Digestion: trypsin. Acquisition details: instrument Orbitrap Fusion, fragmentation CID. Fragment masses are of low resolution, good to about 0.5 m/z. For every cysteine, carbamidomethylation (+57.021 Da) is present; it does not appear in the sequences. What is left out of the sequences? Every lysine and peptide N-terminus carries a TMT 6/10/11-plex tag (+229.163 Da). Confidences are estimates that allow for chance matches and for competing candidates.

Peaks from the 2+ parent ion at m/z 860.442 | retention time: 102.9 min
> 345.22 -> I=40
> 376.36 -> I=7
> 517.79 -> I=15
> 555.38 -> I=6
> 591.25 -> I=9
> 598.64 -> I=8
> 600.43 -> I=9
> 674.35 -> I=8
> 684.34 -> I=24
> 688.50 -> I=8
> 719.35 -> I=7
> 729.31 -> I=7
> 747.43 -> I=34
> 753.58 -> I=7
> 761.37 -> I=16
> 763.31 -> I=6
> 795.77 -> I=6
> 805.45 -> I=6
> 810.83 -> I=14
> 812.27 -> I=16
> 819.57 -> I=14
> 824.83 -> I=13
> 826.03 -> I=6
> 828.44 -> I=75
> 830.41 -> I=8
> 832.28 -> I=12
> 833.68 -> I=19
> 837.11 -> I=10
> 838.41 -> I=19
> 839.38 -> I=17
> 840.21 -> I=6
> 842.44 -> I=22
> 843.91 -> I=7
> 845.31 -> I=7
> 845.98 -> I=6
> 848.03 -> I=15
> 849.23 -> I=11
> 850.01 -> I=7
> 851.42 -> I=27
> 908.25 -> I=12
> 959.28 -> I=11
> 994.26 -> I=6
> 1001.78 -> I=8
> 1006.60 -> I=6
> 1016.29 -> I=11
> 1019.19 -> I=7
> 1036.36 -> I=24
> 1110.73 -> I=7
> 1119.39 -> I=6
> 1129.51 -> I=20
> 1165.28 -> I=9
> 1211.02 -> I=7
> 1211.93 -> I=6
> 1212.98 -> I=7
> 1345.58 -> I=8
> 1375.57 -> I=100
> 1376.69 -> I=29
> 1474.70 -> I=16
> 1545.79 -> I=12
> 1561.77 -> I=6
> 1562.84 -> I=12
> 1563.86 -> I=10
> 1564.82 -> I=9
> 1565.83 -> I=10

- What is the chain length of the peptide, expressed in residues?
  Peptide length = 13 residues.

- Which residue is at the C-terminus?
  Arginine [R].

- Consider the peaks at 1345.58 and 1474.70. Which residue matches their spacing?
  Gap of 129.12 observed, consistent with residue mass 129.04 for glutamate (E).

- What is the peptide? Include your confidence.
  DPLEQFGISEEAR - almost certain

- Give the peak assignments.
  345.22 (b1), 555.38 (b3), 591.25 (y5), 684.34 (b4), 688.50 (y12++), 761.37 (y7), 812.27 (b5), 851.42 (precursor-H2O++), 908.25 (y8), 959.28 (b6), 1016.29 (b7), 1036.36 (y9), 1129.51 (b8), 1165.28 (y10), 1345.58 (b10), 1375.57 (y12), 1376.69 (y12 isotope), 1474.70 (b11), 1545.79 (b12)

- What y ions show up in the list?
  y5, y7, y8, y9, y10 and y12.